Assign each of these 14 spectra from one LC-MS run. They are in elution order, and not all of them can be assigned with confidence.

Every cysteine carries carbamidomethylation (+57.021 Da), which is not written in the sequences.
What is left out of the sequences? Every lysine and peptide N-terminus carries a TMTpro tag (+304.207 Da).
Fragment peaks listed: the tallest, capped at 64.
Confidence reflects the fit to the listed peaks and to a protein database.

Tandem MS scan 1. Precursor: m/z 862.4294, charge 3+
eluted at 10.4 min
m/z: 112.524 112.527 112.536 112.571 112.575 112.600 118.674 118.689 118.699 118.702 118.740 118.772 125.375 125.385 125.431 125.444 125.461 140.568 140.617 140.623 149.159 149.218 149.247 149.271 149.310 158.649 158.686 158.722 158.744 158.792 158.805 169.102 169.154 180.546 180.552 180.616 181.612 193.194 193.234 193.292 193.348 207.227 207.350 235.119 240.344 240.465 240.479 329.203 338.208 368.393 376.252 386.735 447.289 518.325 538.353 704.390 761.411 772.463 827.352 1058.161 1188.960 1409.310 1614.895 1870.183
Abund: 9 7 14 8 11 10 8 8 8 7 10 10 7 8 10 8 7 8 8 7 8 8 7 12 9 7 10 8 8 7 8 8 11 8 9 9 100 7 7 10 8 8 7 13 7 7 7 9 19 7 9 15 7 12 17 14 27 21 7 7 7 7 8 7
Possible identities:
1) AAAADGPPAADGEDGQDPHSK - 0.90
Modified residues: only the fixed ones | Formula: C96[13C]14H171N27[15N]4O40 | Calculated mass: 2584.2651 Da | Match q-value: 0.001 | Protein: Thioredoxin domain-containing protein 5 (TXNDC5, Q8NBS9)
Assigned peaks:
538.353,y2
338.208,y3^2
772.463,y4
386.735,y4^2
376.252,b1
447.289,b2
518.325,b3
704.390,b5
761.411,b6
329.203,y3-H2O^2

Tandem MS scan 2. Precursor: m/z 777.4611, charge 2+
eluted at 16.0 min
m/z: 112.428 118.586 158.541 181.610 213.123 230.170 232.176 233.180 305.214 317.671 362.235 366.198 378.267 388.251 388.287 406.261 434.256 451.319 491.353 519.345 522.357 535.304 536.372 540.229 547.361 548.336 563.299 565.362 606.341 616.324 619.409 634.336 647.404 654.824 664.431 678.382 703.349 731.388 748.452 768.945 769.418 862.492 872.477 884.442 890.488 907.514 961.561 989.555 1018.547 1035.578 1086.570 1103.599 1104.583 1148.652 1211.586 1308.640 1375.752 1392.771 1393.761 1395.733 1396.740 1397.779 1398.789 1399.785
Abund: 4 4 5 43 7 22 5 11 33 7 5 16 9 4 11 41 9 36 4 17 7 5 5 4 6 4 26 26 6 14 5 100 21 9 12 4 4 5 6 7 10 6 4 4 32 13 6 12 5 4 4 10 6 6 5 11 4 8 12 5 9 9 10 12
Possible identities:
1) TLQENVNK - 0.99
Modified residues: only the fixed ones | Formula: C55[13C]14H118N14[15N]4O21 | Calculated mass: 1552.9070 Da | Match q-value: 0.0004 | Protein: Exportin-5 (XPO5, Q9HAV4)
Assigned peaks:
451.319,y1
565.362,y2
664.431,y3
907.514,y5
1035.578,y6
1148.652,y7
406.261,b1
519.345,b2
647.404,b3
890.488,b5
989.555,b6
1103.599,b7
548.336,y2-NH3
1018.547,y6-NH3
872.477,b5-H2O
1086.570,b7-NH3
378.267,a1
491.353,a2
619.409,a3
862.492,a5
961.561,a6
768.945,p-NH3^2
305.214,whole tag

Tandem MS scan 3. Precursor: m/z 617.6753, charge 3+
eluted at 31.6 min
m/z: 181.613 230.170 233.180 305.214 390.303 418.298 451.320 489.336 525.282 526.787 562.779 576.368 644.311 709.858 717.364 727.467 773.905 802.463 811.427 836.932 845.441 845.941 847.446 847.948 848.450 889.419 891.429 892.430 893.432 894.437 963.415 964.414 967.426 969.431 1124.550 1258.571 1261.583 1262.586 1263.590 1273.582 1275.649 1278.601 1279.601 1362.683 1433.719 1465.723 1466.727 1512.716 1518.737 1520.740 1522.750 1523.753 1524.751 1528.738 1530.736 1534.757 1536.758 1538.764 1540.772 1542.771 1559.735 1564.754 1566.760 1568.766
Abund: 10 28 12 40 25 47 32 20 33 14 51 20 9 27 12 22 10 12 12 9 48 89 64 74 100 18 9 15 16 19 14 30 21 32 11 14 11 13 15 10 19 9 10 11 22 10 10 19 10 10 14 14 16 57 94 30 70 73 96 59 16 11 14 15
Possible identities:
1) IASPEGQDYLK with a sodium ion in place of a proton (+21.982 Da) (unlocalised) - 0.90
Protein: RNA-splicing ligase RtcB homolog (RTCB, Q9Y3I0)
Assigned peaks:
451.320,y1
727.467,y3
525.282,y6^2
1275.649,y8
1362.683,y9
1433.719,y10
717.364,y10^2
418.298,b1
489.336,b2
576.368,b3
802.463,b5
1124.550,b8
847.446,y4-NH3
390.303,a1
305.214,whole tag

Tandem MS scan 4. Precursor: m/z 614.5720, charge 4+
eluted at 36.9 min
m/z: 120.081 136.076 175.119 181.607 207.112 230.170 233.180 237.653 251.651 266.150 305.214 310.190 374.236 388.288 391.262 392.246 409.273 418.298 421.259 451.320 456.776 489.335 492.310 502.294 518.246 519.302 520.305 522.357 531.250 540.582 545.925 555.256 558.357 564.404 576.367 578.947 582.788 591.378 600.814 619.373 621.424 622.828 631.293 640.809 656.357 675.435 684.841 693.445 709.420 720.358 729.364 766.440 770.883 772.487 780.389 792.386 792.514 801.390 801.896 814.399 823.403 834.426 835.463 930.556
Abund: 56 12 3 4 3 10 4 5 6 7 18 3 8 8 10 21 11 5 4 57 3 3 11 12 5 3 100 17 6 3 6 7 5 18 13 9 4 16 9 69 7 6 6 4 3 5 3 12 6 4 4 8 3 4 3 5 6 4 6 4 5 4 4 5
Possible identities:
1) SQVFSTAADGQTQVEIK with a calcium ion in place of two protons (+37.947 Da) (unlocalised) - 0.90
Protein: Stress-70 protein, mitochondrial (HSPA9, P38646)
Assigned peaks:
451.320,y1
564.404,y2
693.445,y3
792.514,y4
801.896,y12^2
392.246,b1
520.305,b2
619.373,b3
766.440,b4
675.435,y3-H2O
502.294,b2-H2O
835.463,b5-H2O
492.310,a2
591.378,a3
120.081,imm. F
305.214,whole tag

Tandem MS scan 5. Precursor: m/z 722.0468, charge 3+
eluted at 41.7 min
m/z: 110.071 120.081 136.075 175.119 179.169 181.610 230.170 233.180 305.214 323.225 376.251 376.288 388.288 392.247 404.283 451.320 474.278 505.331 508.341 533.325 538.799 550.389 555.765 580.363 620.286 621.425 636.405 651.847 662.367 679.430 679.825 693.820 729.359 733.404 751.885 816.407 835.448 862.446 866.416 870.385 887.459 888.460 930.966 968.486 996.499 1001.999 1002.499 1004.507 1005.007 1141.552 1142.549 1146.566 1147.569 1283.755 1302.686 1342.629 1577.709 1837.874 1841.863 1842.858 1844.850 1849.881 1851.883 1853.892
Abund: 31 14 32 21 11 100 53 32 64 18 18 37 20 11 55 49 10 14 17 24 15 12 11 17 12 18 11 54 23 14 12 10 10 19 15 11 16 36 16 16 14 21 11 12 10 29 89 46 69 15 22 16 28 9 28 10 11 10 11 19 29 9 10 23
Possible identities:
1) VEEAEPEEFVVEK with a sodium ion in place of a proton (+21.982 Da); the site is not settled - 0.90
Protein: Chromobox protein homolog 3 (CBX3, Q13185)
Assigned peaks:
451.320,y1
580.363,y2
679.430,y3
538.799,y6^2
1302.686,y8
651.847,y8^2
751.885,y10^2
816.407,y11^2
404.283,b1
533.325,b2
662.367,b3
733.404,b4
862.446,b5
376.288,a1
505.331,a2
120.081,imm. F
305.214,whole tag

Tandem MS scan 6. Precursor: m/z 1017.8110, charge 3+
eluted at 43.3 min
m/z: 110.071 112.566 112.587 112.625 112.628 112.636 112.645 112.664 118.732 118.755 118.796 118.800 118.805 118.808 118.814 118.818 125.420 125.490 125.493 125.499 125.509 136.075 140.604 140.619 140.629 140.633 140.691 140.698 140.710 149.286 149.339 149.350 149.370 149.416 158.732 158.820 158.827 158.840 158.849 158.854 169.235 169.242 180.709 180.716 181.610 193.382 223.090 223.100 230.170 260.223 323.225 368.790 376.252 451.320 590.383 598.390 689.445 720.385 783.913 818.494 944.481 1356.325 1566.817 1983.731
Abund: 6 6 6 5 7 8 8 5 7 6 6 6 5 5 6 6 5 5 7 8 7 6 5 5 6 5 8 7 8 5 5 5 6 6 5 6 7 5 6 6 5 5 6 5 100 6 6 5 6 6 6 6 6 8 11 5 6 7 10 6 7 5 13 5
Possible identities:
1) NSVDLDDYEEEQDHLDACFK as its M+1 isotope - 0.60
Assigned peaks:
451.320,y1
598.390,y2
944.481,y5
720.385,b4
110.071,imm. H
136.075,imm. Y

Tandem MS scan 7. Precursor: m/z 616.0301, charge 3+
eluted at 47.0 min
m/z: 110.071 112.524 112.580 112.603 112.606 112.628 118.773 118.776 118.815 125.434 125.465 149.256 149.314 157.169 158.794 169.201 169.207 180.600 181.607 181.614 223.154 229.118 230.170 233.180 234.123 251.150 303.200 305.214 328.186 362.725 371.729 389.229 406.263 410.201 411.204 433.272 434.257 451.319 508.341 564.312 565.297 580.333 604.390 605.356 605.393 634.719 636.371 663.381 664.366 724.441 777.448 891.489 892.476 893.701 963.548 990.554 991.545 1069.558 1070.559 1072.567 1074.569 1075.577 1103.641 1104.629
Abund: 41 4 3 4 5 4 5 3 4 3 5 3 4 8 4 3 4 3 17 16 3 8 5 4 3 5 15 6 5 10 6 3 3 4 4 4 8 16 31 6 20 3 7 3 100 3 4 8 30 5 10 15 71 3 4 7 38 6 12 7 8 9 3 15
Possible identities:
1) Q(+0.98)MVIDVLHPGK - 0.95
Modified residues: deamidation on Q1 | Formula: C71[13C]14H142N16[15N]4O22S | Calculated mass: 1845.0679 Da | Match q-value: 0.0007 | Protein: Small ribosomal subunit protein eS24 (RPS24, P62847)
Assigned peaks:
451.319,y1
508.341,y2
605.393,y3
303.200,y3^2
371.729,y4^2
434.257,b1
565.297,b2
664.366,b3
777.448,b4
892.476,b5
991.545,b6
1104.629,b7
724.441,y4-H2O
406.263,a1
636.371,a3
963.548,a6
223.154,int(LH-CO)
229.118,int(ID)
251.150,int(LH)
328.186,int(VID)
110.071,imm. H
305.214,whole tag

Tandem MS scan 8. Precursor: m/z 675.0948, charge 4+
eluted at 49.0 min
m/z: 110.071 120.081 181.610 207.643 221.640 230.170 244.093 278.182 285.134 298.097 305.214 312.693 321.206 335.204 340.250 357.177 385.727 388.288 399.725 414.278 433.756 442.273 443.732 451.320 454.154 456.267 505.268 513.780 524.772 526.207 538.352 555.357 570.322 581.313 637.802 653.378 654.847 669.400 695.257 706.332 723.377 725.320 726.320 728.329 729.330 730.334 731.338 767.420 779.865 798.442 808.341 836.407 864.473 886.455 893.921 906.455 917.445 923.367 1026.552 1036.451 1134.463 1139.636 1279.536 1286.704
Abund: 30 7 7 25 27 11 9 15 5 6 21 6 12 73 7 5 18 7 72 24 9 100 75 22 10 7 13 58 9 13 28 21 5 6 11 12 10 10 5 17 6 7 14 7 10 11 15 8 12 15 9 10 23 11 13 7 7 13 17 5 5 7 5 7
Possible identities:
1) HLNEIDLFHCIDPNDSK and a sodium ion in place of a proton (+21.982 Da), position not fixed by the fragments - 0.90
Protein: Prostaglandin E synthase 3 (PTGES3, Q15185)
Assigned peaks:
451.320,y1
538.352,y2
653.378,y3
767.420,y4
864.473,y5
637.802,y8^2
706.332,y9^2
779.865,y10^2
836.407,y11^2
893.921,y12^2
442.273,b1
221.640,b1^2
555.357,b2
278.182,b2^2
669.400,b3
335.204,b3^2
798.442,b4
399.725,b4^2
456.267,b5^2
1026.552,b6
513.780,b6^2
1139.636,b7
570.322,b7^2
1286.704,b8
917.445,b12^2
505.268,b6-NH3^2
414.278,a1
244.093,int(NE)
285.134,int(FH)
298.097,int(HC)
357.177,int(LNE)
110.071,imm. H
120.081,imm. F
305.214,whole tag

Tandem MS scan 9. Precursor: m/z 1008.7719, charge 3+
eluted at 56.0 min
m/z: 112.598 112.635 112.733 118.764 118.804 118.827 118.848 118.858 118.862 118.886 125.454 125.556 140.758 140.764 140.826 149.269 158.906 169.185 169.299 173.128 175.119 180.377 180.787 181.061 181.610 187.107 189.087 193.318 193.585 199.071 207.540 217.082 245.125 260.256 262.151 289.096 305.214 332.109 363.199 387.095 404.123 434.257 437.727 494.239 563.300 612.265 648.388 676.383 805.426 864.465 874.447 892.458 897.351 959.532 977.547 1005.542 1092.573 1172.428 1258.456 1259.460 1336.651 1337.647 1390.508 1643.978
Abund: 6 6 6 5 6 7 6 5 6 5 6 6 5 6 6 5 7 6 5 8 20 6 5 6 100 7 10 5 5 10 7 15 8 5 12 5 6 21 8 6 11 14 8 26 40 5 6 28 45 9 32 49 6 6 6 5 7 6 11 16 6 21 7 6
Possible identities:
1) EELESISEDVQAMSNCCQDMTSR as its M+1 isotope - 0.85
2) EELESISEDVQAMSN(+0.98)CCQDMTSR - 0.10
Either deamidation, or the instrument picked a heavier isotope.
Modified residues: only the fixed ones | Formula: C112[13C]7H196N32[15N]2O49S4 | Calculated mass: 3022.2949 Da | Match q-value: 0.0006 | Protein: Conserved oligomeric Golgi complex subunit 6 (COG6, Q9Y2V7)
Assigned peaks, assuming the first:
175.119,y1
262.151,y2
363.199,y3
494.239,y4
897.351,y7
1258.456,y10
434.257,b1
563.300,b2
676.383,b3
805.426,b4
892.458,b5
1005.542,b6
1092.573,b7
1336.651,b9
245.125,y2-NH3
874.447,b5-H2O
648.388,a3
864.465,a5
977.547,a6
189.087,int(TS)
199.071,int(ES-H2O)
217.082,int(ES)
289.096,int(CQ)
332.109,int(SED)
404.123,int(CQD)
305.214,whole tag
1259.460,y10 13C
1337.647,b9 13C

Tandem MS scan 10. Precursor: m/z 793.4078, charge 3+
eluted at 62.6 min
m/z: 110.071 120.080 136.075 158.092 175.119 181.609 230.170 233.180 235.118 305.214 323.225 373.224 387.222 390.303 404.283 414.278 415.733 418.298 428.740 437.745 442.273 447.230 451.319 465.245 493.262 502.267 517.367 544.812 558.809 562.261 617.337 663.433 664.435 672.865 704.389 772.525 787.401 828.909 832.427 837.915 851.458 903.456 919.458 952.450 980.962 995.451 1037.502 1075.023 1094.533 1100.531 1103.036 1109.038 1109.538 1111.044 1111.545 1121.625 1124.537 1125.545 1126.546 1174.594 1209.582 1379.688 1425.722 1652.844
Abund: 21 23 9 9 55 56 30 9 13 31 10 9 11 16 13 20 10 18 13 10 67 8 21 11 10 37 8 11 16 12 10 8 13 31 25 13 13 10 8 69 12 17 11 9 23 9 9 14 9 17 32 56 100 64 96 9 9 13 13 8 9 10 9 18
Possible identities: no reliable match

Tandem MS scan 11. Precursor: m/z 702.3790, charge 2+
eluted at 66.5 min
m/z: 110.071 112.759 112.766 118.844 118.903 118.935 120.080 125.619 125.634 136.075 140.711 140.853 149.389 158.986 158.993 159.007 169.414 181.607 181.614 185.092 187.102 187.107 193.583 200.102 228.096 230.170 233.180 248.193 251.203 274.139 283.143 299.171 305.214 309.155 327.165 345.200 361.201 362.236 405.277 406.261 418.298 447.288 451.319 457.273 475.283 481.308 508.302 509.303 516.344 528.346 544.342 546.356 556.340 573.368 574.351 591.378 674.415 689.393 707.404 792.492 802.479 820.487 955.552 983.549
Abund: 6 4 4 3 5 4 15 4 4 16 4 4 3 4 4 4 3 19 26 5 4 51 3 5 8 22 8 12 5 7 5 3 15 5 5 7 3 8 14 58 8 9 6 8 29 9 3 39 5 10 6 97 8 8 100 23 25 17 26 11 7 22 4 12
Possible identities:
1) GFPTIYFSPA - 0.99
Modified residues: only the fixed ones | Formula: C63[13C]7H99N11[15N]2O17 | Calculated mass: 1402.7457 Da | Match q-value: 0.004 | Protein: Protein disulfide-isomerase A3 (PDIA3, P30101)
Assigned peaks:
187.107,y2
274.139,y3
362.236,b1
509.303,b2
707.404,b4
820.487,b5
983.549,b6
689.393,b4-H2O
802.479,b5-H2O
481.308,a2
792.492,a5
955.552,a6
120.080,imm. F
136.075,imm. Y
305.214,whole tag

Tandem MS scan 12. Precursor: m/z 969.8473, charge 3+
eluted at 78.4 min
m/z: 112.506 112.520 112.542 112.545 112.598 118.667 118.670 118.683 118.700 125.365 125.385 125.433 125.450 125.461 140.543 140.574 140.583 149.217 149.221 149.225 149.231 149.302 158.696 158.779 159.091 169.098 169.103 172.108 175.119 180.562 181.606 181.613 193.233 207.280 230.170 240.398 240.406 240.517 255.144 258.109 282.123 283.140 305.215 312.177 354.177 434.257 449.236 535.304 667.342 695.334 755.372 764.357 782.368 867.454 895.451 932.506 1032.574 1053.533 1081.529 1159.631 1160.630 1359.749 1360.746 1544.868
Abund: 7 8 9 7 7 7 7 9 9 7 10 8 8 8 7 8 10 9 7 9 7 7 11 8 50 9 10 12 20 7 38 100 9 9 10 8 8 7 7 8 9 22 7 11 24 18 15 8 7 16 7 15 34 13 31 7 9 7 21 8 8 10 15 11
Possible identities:
1) ETCSLWPGQALSLQVEQLLHHR as its M+1 isotope - 0.98
Modified residues: only the fixed ones | Formula: C122[13C]7H205N35[15N]2O37S | Calculated mass: 2905.5193 Da | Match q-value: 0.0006 | Protein: Spermidine synthase (SRM, P19623)
Assigned peaks:
175.119,y1
312.177,y2
449.236,y3
932.506,y7
1159.631,y9
1359.749,y11
434.257,b1
535.304,b2
695.334,b3
782.368,b4
895.451,b5
1081.529,b6
764.357,b4-H2O
667.342,a3
867.454,a5
1053.533,a6
283.140,int(PGQ)
354.177,int(PGQA)
159.091,imm. W
305.215,whole tag
1160.630,y9 13C
1360.746,y11 13C

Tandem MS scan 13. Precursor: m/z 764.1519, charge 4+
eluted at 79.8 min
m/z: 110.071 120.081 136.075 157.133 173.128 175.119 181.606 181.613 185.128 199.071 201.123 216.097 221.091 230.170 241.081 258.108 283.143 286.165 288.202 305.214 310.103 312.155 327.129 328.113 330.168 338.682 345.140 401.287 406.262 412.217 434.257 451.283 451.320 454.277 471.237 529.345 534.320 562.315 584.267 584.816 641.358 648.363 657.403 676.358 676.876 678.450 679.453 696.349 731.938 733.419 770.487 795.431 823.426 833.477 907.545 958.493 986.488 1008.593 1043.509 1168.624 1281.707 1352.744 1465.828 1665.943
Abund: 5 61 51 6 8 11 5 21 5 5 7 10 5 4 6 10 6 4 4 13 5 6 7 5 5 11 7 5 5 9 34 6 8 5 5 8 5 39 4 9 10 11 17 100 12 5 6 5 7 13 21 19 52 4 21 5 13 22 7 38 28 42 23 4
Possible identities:
1) EQNFYGSQESIIALCTHLQQLIR as its M+1 isotope - 0.98
Modified residues: only the fixed ones | Formula: C128[13C]7H215N35[15N]2O41S | Calculated mass: 3051.5772 Da | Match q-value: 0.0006 | Protein: Damage-control phosphatase ARMT1 (ARMT1, Q9H993)
Assigned peaks:
175.119,y1
288.202,y2
401.287,y3
529.345,y4
657.403,y5
770.487,y6
907.545,y7
454.277,y7^2
1008.593,y8
1168.624,y9
584.816,y9^2
1281.707,y10
641.358,y10^2
1352.744,y11
676.876,y11^2
1465.828,y12
733.419,y12^2
1665.943,y14
833.477,y14^2
434.257,b1
562.315,b2
676.358,b3
823.426,b4
986.488,b5
1043.509,b6
406.262,a1
534.320,a2
648.363,a3
795.431,a4
958.493,a5
157.133,int(IA-CO)
173.128,int(SI-CO)
185.128,int(IA)
201.123,int(SI)
216.097,int(SQ)
221.091,int(YG)
258.108,int(QE)
312.155,int(ESI-H2O)
327.129,int(SQE-H2O)
330.168,int(ESI)
345.140,int(SQE)
110.071,imm. H
120.081,imm. F
136.075,imm. Y
305.214,whole tag

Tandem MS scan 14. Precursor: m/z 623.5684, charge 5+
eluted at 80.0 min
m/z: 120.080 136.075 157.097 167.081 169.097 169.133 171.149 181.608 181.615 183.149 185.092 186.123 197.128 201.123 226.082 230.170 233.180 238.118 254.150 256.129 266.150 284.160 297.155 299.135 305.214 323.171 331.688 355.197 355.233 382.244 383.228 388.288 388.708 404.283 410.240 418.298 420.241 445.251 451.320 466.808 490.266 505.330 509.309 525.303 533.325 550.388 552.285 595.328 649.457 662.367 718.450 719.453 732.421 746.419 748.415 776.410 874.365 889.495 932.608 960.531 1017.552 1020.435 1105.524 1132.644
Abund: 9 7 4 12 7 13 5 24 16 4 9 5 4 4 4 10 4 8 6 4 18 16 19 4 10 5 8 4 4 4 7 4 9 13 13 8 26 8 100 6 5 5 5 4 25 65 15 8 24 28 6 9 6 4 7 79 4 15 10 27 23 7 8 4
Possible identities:
1) DLENLAGPVSLSTPAQLVAPSVVVK as its M+1 isotope - 0.90
Modified residues: only the fixed ones | Formula: C128[13C]14H240N30[15N]4O42 | Calculated mass: 3111.8040 Da | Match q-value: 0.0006 | Protein: Lipopolysaccharide-responsive and beige-like anchor protein (LRBA, P50851)
Assigned peaks:
451.320,y1
550.388,y2
649.457,y3
932.608,y6
466.808,y6^2
420.241,b1
533.325,b2
662.367,b3
776.410,b4
889.495,b5
960.531,b6
1017.552,b7
505.330,a2
748.415,a4
157.097,int(PS-CO)
167.081,int(PS-H2O)
169.097,int(PA)
169.133,int(PV-CO)
185.092,int(PS)
197.128,int(PV)
201.123,int(SL)
238.118,int(APS-H2O)
254.150,int(GPV)
256.129,int(APS)
266.150,int(PVS-H2O)
284.160,int(PVS)
297.155,int(PAQ)
355.197,int(VAPS)
383.228,int(PSVV)
410.240,int(PAQL)
509.309,int(PAQLV)
305.214,whole tag

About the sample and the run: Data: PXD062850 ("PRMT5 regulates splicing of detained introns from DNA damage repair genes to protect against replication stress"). Organism(s): Homo sapiens. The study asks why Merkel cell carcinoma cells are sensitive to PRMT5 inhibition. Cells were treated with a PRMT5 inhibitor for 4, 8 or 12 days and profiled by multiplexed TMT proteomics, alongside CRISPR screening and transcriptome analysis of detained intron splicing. Urea lysis, reduction and alkylation, chloroform-methanol precipitation, LysC/trypsin digestion, TMT labelling, basic pH reversed-phase fractionation (96 concatenated to 24, 12 analysed), LC-MS/MS on Orbitrap Eclipse. Recorded for this sample: material: Merkel cell carcinoma cells. The proteins were cleaved with trypsin. Measured on Orbitrap Eclipse (HCD).